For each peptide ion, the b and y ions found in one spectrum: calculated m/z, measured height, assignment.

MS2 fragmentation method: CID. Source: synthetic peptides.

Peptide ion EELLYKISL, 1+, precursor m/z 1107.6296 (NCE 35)
* 372.18|3 <b3>
* 460.31|7 <y4>
* 485.26|3 <b4>
* 623.38|10 <y5>
* 648.32|21 <b5>
* 736.46|3 <y6>
* 776.42|15 <b6>
* 849.54|5 <y7>
* 889.50|100 <b7>
* 976.53|32 <b8>
* 978.59|4 <y8>

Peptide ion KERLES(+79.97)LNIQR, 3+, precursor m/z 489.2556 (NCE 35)
* 175.12|28 <y1>
* 208.63|7 <y3²⁺>
* 258.14|6 <b2>
* 264.17|6 <b4²⁺>
* 265.66|7 <y4²⁺>
* 303.18|42 <y2>
* 322.20|6 <y5²⁺>
* 328.69|28 <b5²⁺>
* 405.70|19 <y6²⁺>
* 412.19|13 <b6²⁺>
* 414.25|11 <b3>
* 416.26|72 <y3>
* 468.73|25 <b7²⁺>
* 470.22|38 <y7²⁺>
* 525.75|30 <b8²⁺>
* 527.33|12 <b4>
* 530.30|100 <y4>
* 604.81|21 <y9²⁺>
* 643.39|44 <y5>
* 646.32|19 <b10²⁺>
* 656.37|8 <b5>
* 669.33|41 <y10²⁺>
* 810.39|18 <y6>
* 823.37|2 <b6>
* 936.46|5 <b7>
* 939.43|1 <y7>

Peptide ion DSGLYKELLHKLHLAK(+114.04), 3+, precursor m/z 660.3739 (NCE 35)
* 223.14|1 <y3²⁺>
* 260.09|6 <b3>
* 261.16|30 <y1>
* 291.67|1 <y4²⁺>
* 332.19|17 <y2>
* 373.17|6 <b4>
* 397.19|4 <b7²⁺>
* 412.26|3 <y6²⁺>
* 445.28|12 <y3>
* 453.73|3 <b8²⁺>
* 480.79|16 <y7²⁺>
* 510.27|5 <b9²⁺>
* 536.24|7 <b5>
* 537.33|4 <y8²⁺>
* 578.80|17 <b10²⁺>
* 582.34|12 <y4>
* 593.87|31 <y9²⁺>
* 642.85|70 <b11²⁺>
* 695.42|18 <y5>
* 699.39|18 <b12²⁺>
* 722.44|11 <y11²⁺>
* 767.92|32 <b13²⁺>
* 793.37|14 <b7>
* 803.98|38 <y12²⁺>
* 823.51|18 <y6>
* 824.46|50 <b14²⁺>
* 859.98|100 <b15²⁺>
* 889.03|29 <y14²⁺>
* 906.46|7 <b8>
* 932.54|2 <y15²⁺>
* 960.57|10 <y7>
* 1019.54|9 <b9>
* 1073.66|2 <y8>
* 1156.60|5 <b10>

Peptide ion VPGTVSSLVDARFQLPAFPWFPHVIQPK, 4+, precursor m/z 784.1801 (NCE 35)
* 244.17|4 <y2>
* 355.20|5 <b4>
* 361.22|8 <y6²⁺>
* 372.22|3 <y3>
* 409.75|16 <y7²⁺>
* 454.27|3 <b5>
* 465.92|3 <y11³⁺>
* 483.28|6 <y8²⁺>
* 485.31|5 <y4>
* 521.95|4 <y13³⁺>
* 541.30|3 <b6>
* 559.65|3 <y14³⁺>
* 576.32|4 <y9²⁺>
* 584.38|9 <y5>
* 624.85|51 <y10²⁺>
* 628.33|3 <b7>
* 651.36|4 <y16³⁺>
* 665.36|4 <b13²⁺>
* 698.38|16 <y11²⁺>
* 703.39|4 <y17³⁺>
* 721.44|11 <y6>
* 727.07|100 <y18³⁺>
* 729.39|11 <b14²⁺>
* 733.90|4 <y12²⁺>
* 741.41|10 <b8>
* 765.41|16 <y19³⁺>
* 798.44|5 <y20³⁺>
* 818.49|75 <y7>
* 834.46|3 <b16²⁺>
* 836.13|11 <y21³⁺>
* 838.97|6 <y14²⁺>
* 840.48|6 <b9>
* 850.78|9 <b23³⁺>
* 865.14|10 <y22³⁺>
* 869.98|32 <b17²⁺>
* 883.80|8 <b24³⁺>
* 894.15|32 <y23³⁺>
* 921.50|14 <b25³⁺>
* 927.17|23 <y24³⁺>
* 943.51|51 <b18²⁺>
* 955.51|38 <b10>
* 960.86|5 <y25³⁺>
* 964.18|23 <b26³⁺>
* 965.56|29 <y8>
* 976.53|4 <y16²⁺>
* 979.86|8 <y26³⁺>
* 992.04|3 <b19²⁺>
* 996.54|3 <b27³⁺>
* 1012.21|5 <y27³⁺>
* 1026.55|6 <b11>
* 1054.58|4 <y17²⁺>
* 1085.08|8 <b20²⁺>
* 1090.10|3 <y18²⁺>
* 1147.62|3 <y19²⁺>
* 1151.64|8 <y9>
* 1158.61|10 <b21²⁺>
* 1182.65|3 <b12>
* 1197.15|3 <y20²⁺>
* 1248.69|20 <y10>
* 1253.69|1 <y21²⁺>
* 1395.76|1 <y11>
* 1563.85|3 <y13>
* 1570.86|4 <b15>

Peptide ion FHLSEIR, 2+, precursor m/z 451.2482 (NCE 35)
* 175.12|2 <y1>
* 285.13|71 <b2>
* 288.20|30 <y2>
* 377.71|35 <y6²⁺>
* 398.22|22 <b3>
* 417.25|2 <y3>
* 485.25|1 <b4>
* 504.28|30 <y4>
* 614.29|17 <b5>
* 617.36|100 <y5>
* 727.38|2 <b6>

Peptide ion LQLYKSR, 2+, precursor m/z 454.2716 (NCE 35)
* 262.15|12 <y2>
* 277.16|2 <y4²⁺>
* 355.23|16 <b3>
* 390.25|21 <y3>
* 397.73|27 <y6²⁺>
* 518.30|3 <b4>
* 553.31|68 <y4>
* 666.39|100 <y5>
* 733.42|2 <b6>
* 794.45|4 <y6>

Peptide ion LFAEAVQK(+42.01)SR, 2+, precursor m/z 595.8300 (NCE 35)
* 175.12|3 <y1>
* 261.16|27 <b2>
* 262.15|32 <y2>
* 332.20|14 <b3>
* 432.26|50 <y3>
* 461.24|24 <b4>
* 465.26|28 <b8²⁺>
* 532.28|33 <b5>
* 539.29|13 <y9²⁺>
* 560.32|100 <y4>
* 631.34|52 <b6>
* 659.38|69 <y5>
* 730.42|58 <y6>
* 759.40|24 <b7>
* 859.46|36 <y7>
* 929.51|40 <b8>
* 930.50|92 <y8>
* 1016.54|19 <b9>
* 1077.57|2 <y9>